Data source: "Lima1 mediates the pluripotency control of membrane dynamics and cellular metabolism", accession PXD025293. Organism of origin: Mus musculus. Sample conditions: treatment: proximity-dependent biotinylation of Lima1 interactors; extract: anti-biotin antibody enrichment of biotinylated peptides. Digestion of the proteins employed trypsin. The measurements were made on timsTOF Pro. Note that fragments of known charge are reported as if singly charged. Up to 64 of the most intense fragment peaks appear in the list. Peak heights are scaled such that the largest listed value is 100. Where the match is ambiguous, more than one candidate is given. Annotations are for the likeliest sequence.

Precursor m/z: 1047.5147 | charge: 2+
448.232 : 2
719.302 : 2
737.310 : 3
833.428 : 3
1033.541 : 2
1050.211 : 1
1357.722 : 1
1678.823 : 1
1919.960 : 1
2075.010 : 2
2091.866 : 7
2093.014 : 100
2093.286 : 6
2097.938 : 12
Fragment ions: y3 +C[Carbamidomethyl]LR (448.232), y7 (833.428), y9 +TV (1033.541), y12 +PNI (1357.722), y15 +SSM[Oxidation] (1678.823), y18 +AGI (1919.960), b8 (737.310), b8-H2O (719.302)
First choice: SSAGISSM[Oxidation]PNITVGTQVC[Carbamidomethyl]LR (90%)
Modifications: oxidation on M8 and carbamidomethylation on C18 | Chemical formula: C85H148N26O31S2 | Monoisotopic mass: 2093.0245 Da | Taxon: Mus musculus | Measured neutral mass: 2093.015 Da | Order taken from the database: A3-I5, S6-M8, P9-I11, T12-V13, G14-V17, C18-R20